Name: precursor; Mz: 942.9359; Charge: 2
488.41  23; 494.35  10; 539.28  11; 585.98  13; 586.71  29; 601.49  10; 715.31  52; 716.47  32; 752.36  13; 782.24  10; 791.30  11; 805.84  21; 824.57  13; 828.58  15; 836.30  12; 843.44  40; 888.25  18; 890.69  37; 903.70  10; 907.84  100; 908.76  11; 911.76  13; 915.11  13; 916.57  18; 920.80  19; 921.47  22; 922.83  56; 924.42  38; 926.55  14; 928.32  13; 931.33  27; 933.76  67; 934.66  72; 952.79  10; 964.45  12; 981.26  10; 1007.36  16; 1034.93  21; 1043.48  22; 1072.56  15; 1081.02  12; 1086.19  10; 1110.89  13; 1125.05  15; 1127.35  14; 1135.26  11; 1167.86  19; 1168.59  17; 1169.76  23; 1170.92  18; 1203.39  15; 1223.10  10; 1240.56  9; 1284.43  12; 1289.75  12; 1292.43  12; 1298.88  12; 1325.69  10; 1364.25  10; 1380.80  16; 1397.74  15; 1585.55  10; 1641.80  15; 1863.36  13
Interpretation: QTC(+57.02)EYC(+57.02)TVQNIPFPK, 99%
Modified residues: carbamidomethylation on C3 and carbamidomethylation on C6
Theoretical neutral mass: 1883.8546 Da
Intensity explained: 22%
Cleavages seen: 8 of 14
Source protein: Cytosolic phospholipase A2 epsilon (PLA2G4E, Q3MJ16)
Species: Homo sapiens
Labelled peaks: {"y4": 488.41, "y5": 601.49, "y6": 715.31, "y13++": 828.58, "y7": 843.44, "prec-H2O++": 933.76, "y9": 1043.48, "y10": 1203.39, "b10": 1284.43, "b11": 1397.74, "b13": 1641.80}

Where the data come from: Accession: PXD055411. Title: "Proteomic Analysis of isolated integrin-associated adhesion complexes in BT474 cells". Derived from Homo sapiens. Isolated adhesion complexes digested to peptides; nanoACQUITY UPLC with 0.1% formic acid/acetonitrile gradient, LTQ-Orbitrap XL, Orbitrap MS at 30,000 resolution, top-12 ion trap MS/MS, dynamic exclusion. The fragment scans are low resolution (about ±0.5 m/z).